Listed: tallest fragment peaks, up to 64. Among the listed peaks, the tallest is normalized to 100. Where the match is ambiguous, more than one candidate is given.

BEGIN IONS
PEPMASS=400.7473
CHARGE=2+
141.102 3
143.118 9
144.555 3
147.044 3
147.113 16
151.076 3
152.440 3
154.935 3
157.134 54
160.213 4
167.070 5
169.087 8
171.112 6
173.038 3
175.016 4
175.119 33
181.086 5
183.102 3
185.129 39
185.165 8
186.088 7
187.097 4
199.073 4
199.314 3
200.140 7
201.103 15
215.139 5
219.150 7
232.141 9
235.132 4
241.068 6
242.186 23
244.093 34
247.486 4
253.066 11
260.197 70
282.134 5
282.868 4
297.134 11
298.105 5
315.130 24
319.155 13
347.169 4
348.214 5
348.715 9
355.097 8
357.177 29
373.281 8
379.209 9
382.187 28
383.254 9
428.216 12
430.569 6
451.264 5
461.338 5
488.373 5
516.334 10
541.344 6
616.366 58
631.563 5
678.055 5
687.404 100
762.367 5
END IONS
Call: IANELKL - 0.60
Peak annotations:
y2+ +KL 260.197
y3+ +L 373.281
y5+ +NE 616.366
y6+ +A 687.404
b2+ +IA 185.129
b4+ +NE 428.216
y2-H2O+ 242.186
a2+ 157.134
int. AN 186.088
int. NE 244.093
int. ANE 315.130
int. NEL 357.177

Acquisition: Source organism: Mus musculus. The sample: material: RNA pull-down eluate from differentiated neuronal cell lysate; extract: desthiobiotinylated RNA affinity purification. For digestion, trypsin was used. Data were collected on Q Exactive HF. The peak lists were processed by MaxQuant, which moves fragments of known charge to their 1+ m/z.